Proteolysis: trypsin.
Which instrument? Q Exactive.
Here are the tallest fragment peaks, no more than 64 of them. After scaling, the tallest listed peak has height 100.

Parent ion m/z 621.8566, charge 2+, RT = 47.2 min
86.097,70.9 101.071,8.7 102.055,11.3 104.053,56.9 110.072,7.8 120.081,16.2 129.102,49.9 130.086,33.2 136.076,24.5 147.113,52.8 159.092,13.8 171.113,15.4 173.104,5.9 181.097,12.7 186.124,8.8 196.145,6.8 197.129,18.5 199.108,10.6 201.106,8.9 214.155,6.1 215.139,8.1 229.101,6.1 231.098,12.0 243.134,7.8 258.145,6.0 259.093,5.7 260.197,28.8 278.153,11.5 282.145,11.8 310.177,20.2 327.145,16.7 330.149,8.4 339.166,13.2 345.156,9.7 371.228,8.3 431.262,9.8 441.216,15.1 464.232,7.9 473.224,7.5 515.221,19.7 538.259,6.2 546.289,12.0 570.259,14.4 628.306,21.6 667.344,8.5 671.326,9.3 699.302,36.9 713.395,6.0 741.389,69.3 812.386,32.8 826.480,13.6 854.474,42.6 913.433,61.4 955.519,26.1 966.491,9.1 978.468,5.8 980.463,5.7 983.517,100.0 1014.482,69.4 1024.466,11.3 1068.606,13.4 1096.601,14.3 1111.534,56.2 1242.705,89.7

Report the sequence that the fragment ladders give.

For the precursor at m/z 621.8566 in charge state 2+, the neutral mass is 1241.699 Da.

b ladder (N-terminus first), start = proton (1.007):
b(n) 515.221: +514.214 = a stretch that the mass alone does not identify
b(n) 628.306: +113.085 = L/I
b(n) 741.389: +113.083 = L/I
b(n) 854.474: +113.085 = L/I
b(n) 983.517: +129.043 = E
b(n) 1096.601: +113.084 = L/I
The whole peptide (MH+ - H2O) lies 128.09 above the last b ion, matching K

Combined: <gap 514.214>LLLELK. These steps give only the mass of each gap. Leu and Ile weigh the same, so both are written L.

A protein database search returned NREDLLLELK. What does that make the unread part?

514.214: NRED, 514.214 by calculation
The whole peptide comes to 1241.698 Da, against 1241.699 measured.

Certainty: 0.99
Peaks accounted for: 86.097 -> immonium L/I, 102.055 -> immonium E, 129.102 -> y1-H2O+, 130.086 -> y1-NH3+, 147.113 -> y1+, 260.197 -> y2+, 371.228 -> y3-H2O+, 515.221 -> b4+, 628.306 -> b5+, 713.395 -> a6+, 741.389 -> b6+, 826.480 -> a7+, 854.474 -> b7+, 955.519 -> a8+, 966.491 -> b8-NH3+, 983.517 -> b8+, 1068.606 -> a9+, 1096.601 -> b9+, 1242.705 -> precursor+
Probably co-isolated: MPTTIEEMYK [z=2] - 229.101 -> b2+, 310.177 -> y2+, 330.149 -> b3+, 441.216 -> y3+, 570.259 -> y4+, 699.302 -> y5+, 812.386 -> y6+, 913.433 -> y7+, 1014.482 -> y8+, 1111.534 -> y9+